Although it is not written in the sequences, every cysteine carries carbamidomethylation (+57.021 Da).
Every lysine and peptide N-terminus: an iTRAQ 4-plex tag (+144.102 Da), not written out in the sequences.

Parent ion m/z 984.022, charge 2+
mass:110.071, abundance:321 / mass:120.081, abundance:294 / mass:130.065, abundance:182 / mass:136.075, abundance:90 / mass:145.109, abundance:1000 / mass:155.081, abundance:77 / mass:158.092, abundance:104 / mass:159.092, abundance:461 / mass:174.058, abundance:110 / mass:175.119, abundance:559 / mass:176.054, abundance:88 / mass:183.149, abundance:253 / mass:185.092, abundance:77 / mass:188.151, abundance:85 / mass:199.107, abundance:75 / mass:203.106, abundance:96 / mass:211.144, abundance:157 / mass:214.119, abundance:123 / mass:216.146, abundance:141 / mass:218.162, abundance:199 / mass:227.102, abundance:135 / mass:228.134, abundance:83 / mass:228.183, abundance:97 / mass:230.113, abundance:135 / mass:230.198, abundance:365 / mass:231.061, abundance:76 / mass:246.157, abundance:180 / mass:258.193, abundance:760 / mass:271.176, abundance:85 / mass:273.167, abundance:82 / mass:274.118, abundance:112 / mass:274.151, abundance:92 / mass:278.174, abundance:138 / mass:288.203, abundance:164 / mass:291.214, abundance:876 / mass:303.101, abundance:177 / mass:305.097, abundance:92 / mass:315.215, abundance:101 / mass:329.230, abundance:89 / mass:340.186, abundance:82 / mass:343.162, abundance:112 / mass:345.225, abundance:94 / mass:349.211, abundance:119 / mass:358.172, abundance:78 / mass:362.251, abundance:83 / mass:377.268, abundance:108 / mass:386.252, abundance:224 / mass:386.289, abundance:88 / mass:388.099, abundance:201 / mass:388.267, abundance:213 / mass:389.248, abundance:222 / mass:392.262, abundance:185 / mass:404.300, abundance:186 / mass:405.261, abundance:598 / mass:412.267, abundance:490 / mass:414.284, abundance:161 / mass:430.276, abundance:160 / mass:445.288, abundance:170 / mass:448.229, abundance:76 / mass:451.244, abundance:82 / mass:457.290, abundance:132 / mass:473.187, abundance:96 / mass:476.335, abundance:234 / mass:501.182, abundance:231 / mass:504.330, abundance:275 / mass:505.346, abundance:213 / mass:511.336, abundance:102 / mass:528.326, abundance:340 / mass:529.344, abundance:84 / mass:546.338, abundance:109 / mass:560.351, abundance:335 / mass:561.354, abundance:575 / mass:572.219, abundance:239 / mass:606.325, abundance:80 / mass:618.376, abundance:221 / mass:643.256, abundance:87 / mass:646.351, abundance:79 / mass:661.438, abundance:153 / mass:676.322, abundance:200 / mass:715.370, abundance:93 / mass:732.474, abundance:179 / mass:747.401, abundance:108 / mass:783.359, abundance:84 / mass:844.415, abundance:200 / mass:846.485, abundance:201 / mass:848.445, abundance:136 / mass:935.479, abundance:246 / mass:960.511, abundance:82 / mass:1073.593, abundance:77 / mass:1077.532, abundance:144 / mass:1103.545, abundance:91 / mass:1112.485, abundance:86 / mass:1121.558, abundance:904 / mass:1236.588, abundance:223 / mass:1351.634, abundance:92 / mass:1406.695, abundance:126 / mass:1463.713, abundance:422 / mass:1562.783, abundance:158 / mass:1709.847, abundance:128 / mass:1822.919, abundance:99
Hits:
1. LFVGGLDWSTTQETLR (0.99)
Modifications: only the fixed ones; Chemical formula: C86[13C]3H139N22[15N]O27; Theoretical neutral mass: 1966.0282 Da; Cleavages seen: 14 of 15; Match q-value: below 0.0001; From protein: DAZ-associated protein 1 (Dazap1, Q9JII5); Position in protein: 12-27; Protein's organism: Mus musculus; Measured neutral mass: 1966.029 Da; Order not fixed by the main ion series: Q12-E13
Assigned peaks: 175.119 [y1], 288.203 [y2], 389.248 [y3], 646.351 [y5], 747.401 [y6], 848.445 [y7], 935.479 [y8], 1121.558 [y9], 1236.588 [y10], 1406.695 [y12], 1463.713 [y13], 1562.783 [y14], 1709.847 [y15], 258.193 [b1], 405.261 [b2], 504.330 [b3], 561.354 [b4], 618.376 [b5], 846.485 [b7], 158.092 [y1-NH3], 271.176 [y2-NH3], 1103.545 [y9-H2O], 230.198 [a1], 377.268 [a2], 476.335 [a3], 214.119 [internal-VGG], 228.134 [internal-GGL], 343.162 [internal-GGLD], 120.081 [F immonium], 159.092 [W immonium], 145.109 [intact tag]

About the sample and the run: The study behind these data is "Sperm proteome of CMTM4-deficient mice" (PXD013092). Sampled organism(s): Mus musculus. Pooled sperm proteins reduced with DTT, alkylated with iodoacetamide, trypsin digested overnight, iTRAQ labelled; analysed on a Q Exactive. The sample: material: sperm; itraq mix: Cmtm4 knockout and wild type. Digested with trypsin. The mass spectrometer used for acquisition was Q Exactive.